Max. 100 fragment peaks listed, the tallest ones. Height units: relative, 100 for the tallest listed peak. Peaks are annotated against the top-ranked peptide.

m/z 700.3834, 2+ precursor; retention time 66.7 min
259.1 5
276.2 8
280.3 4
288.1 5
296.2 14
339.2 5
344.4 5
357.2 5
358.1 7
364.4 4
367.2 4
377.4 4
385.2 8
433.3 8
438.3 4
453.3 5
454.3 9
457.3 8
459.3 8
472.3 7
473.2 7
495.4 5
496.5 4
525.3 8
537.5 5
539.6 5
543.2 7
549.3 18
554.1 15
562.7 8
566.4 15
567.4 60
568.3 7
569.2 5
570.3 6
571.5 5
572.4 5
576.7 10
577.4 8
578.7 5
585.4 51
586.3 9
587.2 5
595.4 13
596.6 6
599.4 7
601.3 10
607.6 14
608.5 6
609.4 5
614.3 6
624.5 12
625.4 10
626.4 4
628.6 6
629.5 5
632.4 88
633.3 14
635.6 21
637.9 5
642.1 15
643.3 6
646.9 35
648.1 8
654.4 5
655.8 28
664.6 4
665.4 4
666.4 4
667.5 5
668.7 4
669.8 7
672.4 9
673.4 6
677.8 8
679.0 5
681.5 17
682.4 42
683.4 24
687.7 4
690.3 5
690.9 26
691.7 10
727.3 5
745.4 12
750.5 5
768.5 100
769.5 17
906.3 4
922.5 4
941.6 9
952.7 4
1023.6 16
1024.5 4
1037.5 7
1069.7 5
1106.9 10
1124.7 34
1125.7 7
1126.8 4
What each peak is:
- y(2), 276.2
- y(3), 377.4
- b(5), 459.3
- y(6)-H2O, 614.3
- y(6), 632.4
- y(6) M+1, 633.3
- y(7), 745.4
- b(8)-H2O, 750.5
- b(8), 768.5
- b(8) M+1, 769.5
- y(9), 941.6
- b(10), 952.7
- b(11), 1023.6
- b(11) M+1, 1024.5
- y(10), 1069.7
- b(12), 1124.7
- b(12) M+1, 1125.7
Peptide matches: {"TTAGKPVIPSATWA": "99%"}
Modified residues: none
Monoisotopic mass: 1398.7507 Da
Cleavages seen: 7 of 13
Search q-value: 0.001
Protein: Lipoprotein (MXAN_7039, Q1CWS1)
Termini: one end was not made by the enzyme

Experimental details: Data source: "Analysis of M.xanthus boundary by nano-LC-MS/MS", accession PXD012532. The sample was sourced from Myxococcus xanthus DK 1622. The proteins had been digested by trypsin. MS/MS on LTQ Orbitrap Velos, fragmentation by CID. Low-resolution MS/MS; allow 0.5 m/z on fragment masses.